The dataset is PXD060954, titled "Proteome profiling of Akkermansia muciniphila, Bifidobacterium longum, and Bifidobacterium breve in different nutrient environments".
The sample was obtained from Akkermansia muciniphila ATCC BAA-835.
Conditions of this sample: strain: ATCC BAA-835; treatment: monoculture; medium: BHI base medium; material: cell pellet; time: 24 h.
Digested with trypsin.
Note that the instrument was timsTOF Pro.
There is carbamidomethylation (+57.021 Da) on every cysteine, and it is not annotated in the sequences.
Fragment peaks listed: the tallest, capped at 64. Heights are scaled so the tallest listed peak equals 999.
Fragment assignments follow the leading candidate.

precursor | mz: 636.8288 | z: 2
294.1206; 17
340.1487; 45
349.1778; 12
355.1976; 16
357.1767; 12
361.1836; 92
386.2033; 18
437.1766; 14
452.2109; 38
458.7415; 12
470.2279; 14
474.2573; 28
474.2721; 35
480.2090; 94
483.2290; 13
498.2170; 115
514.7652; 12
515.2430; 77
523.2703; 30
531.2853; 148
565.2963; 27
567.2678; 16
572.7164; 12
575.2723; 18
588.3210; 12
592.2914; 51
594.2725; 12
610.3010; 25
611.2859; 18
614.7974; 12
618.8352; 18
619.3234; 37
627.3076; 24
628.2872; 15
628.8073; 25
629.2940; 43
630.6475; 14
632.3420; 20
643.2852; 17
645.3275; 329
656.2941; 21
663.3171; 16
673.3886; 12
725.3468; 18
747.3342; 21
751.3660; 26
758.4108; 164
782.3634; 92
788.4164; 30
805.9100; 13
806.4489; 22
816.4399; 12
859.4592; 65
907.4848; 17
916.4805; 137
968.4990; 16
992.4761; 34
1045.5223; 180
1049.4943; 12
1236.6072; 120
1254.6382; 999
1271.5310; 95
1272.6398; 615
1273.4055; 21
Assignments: 361.1836 is y3+ | 531.2853 is y5+ | 645.3275 is y6+ | 758.4108 is y7+ | 859.4592 is y8+ | 916.4805 is y9+ | 458.7415 is y9++ | 1045.5223 is y10+ | 523.2703 is y10++ | 357.1767 is b3+ | 515.2430 is b5+ | 340.1487 is b3-NH3+ | 498.2170 is b5-NH3+ | 725.3468 is b7-NH3+ | 782.3634 is b8-NH3+ | 1272.6398 is p+ | 386.2033 is internal-GTIN
Candidate: QVEGTINGIGER (prob. 99%)
Elemental formula: C52H89N17O20
Intensity explained: 49%
Bond coverage: 7 of 11
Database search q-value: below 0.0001
Protein: 2-isopropylmalate synthase (leuA, B2ULC1)
Location: 225-236
Observed mass: 1271.643 Da
Order not shown by the fragments: Q1-V2, G8-I9, G10-R12